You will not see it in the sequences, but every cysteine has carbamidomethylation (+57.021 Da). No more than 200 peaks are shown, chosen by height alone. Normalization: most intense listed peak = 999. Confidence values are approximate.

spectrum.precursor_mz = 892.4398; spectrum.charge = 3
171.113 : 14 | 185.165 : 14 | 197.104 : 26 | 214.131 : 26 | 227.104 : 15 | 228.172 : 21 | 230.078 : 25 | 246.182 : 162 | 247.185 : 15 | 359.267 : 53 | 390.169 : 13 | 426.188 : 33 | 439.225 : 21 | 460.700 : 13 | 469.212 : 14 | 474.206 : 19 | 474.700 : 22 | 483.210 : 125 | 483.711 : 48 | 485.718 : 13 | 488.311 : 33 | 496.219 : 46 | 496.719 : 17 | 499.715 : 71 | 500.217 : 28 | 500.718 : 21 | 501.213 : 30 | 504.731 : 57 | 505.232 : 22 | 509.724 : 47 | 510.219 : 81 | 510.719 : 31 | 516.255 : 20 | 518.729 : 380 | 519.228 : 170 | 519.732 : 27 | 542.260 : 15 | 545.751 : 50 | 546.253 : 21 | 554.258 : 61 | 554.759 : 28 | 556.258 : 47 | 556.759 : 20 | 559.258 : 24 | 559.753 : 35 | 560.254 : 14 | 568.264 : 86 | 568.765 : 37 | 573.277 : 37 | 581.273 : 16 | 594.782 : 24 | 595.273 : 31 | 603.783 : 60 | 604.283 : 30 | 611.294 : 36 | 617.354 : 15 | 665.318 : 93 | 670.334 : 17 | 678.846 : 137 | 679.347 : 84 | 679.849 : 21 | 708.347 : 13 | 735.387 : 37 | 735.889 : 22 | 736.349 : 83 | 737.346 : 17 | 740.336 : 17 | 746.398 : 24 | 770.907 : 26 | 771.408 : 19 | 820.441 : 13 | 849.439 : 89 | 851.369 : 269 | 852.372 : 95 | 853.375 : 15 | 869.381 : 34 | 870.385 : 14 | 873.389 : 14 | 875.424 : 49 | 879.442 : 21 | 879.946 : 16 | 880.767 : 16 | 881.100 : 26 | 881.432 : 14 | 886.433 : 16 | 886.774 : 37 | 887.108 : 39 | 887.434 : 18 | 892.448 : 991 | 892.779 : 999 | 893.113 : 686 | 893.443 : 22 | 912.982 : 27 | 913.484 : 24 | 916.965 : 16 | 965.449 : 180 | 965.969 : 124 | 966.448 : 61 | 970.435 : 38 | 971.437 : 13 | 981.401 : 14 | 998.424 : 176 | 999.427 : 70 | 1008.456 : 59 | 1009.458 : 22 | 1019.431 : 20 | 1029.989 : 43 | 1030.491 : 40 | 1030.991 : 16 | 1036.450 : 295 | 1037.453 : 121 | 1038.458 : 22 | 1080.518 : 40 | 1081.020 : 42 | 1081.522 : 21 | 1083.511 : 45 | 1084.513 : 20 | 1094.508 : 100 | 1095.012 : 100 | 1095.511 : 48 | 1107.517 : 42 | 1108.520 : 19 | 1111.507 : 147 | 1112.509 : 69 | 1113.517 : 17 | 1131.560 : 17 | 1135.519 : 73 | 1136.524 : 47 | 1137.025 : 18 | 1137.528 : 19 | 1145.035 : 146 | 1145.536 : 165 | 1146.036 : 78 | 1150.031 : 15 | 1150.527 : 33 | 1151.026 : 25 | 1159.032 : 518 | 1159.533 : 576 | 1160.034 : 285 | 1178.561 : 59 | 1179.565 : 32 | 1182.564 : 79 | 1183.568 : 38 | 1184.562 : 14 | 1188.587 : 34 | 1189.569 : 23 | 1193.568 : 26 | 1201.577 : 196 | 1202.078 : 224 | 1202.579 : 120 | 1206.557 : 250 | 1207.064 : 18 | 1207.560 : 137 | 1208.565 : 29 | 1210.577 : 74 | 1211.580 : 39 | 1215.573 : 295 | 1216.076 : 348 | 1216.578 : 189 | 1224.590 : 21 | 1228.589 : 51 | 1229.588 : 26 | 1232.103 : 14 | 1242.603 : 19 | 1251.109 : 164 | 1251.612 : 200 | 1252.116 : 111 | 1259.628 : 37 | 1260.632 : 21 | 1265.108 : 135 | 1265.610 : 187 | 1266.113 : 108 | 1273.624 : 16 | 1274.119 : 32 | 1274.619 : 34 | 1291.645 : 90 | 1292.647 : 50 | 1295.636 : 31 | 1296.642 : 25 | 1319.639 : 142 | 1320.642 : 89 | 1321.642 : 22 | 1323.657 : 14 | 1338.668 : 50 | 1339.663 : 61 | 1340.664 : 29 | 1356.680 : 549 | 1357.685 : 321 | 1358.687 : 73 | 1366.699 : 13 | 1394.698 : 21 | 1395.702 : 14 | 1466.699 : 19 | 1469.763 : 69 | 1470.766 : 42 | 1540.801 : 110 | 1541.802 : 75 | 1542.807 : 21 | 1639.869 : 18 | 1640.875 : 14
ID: GRGGSTGYDNAVALPAGGRGDEEELVK
Match confidence: 0.99
Could also be: none in contention
Chemical formula: C111H179N35O42
Calculated mass: 2674.2947 Da
Precursor mass error: +1.1 ppm
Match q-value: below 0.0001
From protein: Oxygen-evolving enhancer protein 1-1, chloroplastic (PSBO1, P23321)
Protein positions: 246-272
Protein's organism: Arabidopsis thaliana
Residues whose order the peaks leave open: G1-R2, G3-T6, Y8-D9, G18-R19, G20-D21
Identified fragments:
- 246.182: y2 +VK
- 359.267: y3 +L
- 488.311: y4 +E
- 617.354: y5 +E
- 746.398: y6 +E
- 1131.560: y10
- 1188.587: y11 +G
- 1259.628: y12 +A
- 1356.680: y13 +P
- 678.846: y13²⁺
- 1469.763: y14 +L
- 735.387: y14²⁺
- 1540.801: y15 +A
- 770.907: y15²⁺
- 1639.869: y16 +V
- 820.441: y16²⁺
- 912.982: y18²⁺ +NA
- 214.131: b2 +GR
- 516.255: b6
- 573.277: b7 +G
- 851.369: b9 +YD
- 426.188: b9²⁺
- 483.210: b10²⁺ +N
- 1036.450: b11 +A
- 518.729: b11²⁺
- 1135.519: b12 +V
- 568.264: b12²⁺
- 1206.557: b13 +A
- 603.783: b13²⁺
- 1319.639: b14 +L
- 879.442: b19²⁺
- 1029.989: b22²⁺ +GDE
- 1094.508: b23²⁺ +E
- 1159.032: b24²⁺ +E
- 1215.573: b25²⁺ +L
- 1265.108: b26²⁺ +V
- 228.172: y2-H2O
- 1242.603: y12-NH3
- 1338.668: y13-H2O
- 1339.663: y13-NH3
- 670.334: y13-NH3²⁺
- 197.104: b2-NH3
- 474.206: b10-H2O²⁺
- 474.700: b10-NH3²⁺
- 1019.431: b11-NH3
- 509.724: b11-H2O²⁺
- 510.219: b11-NH3²⁺
- 559.258: b12-H2O²⁺
- 559.753: b12-NH3²⁺
- 594.782: b13-H2O²⁺
- 595.273: b13-NH3²⁺
- 1150.031: b24-H2O²⁺
- 1150.527: b24-NH3²⁺
- 1008.456: a11
- 1107.517: a12
- 1178.561: a13
- 1291.645: a14
- 886.433: parent-H2O³⁺
- 886.774: parent-NH3³⁺
- 892.448: parent³⁺
- 171.113: int(AV)
- 230.078: int(DN)
- 247.185: y2 iso1
- 483.711: b10²⁺ iso1
- 510.719: b11-NH3²⁺ iso1
- 519.228: b11²⁺ iso1
- 519.732: b11²⁺ iso2
- 560.254: b12-NH3²⁺ iso1
- 568.765: b12²⁺ iso1
- 604.283: b13²⁺ iso1
- 679.347: y13²⁺ iso1
- 679.849: y13²⁺ iso2
- 735.889: y14²⁺ iso1
- 771.408: y15²⁺ iso1
- 852.372: b9 iso1
- 853.375: b9 iso2
- 879.946: b19²⁺ iso1
- 887.108: parent-NH3³⁺ iso1
- 892.779: parent³⁺ iso1
- 893.113: parent³⁺ iso2
- 893.443: parent³⁺ iso3
- 913.484: y18²⁺ iso1
- 1009.458: a11 iso1
- 1030.491: b22²⁺ iso1
- 1030.991: b22²⁺ iso2
- 1037.453: b11 iso1
- 1038.458: b11 iso2
- 1095.012: b23²⁺ iso1
- 1095.511: b23²⁺ iso2
- 1108.520: a12 iso1
- 1136.524: b12 iso1
- 1137.528: b12 iso2
- 1151.026: b24-NH3²⁺ iso1
- 1159.533: b24²⁺ iso1
- 1160.034: b24²⁺ iso2
- 1179.565: a13 iso1
- 1207.560: b13 iso1
- 1208.565: b13 iso2
- 1216.076: b25²⁺ iso1
- 1216.578: b25²⁺ iso2
- 1260.632: y12 iso1
- 1265.610: b26²⁺ iso1
- 1266.113: b26²⁺ iso2
- 1292.647: a14 iso1
- 1320.642: b14 iso1
- 1321.642: b14 iso2
- 1340.664: y13-NH3 iso1
- 1357.685: y13 iso1
- 1358.687: y13 iso2
- 1470.766: y14 iso1
- 1541.802: y15 iso1
- 1542.807: y15 iso2
- 1640.875: y16 iso1

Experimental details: Species: Arabidopsis thaliana. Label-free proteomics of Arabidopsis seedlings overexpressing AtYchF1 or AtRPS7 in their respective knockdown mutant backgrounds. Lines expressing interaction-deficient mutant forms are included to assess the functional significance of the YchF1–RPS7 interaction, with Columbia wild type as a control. The sample: material: whole seedlings; time: 11 days old. Digestion: trypsin. MS instrument: Orbitrap Fusion Lumos | fragmentation: HCD.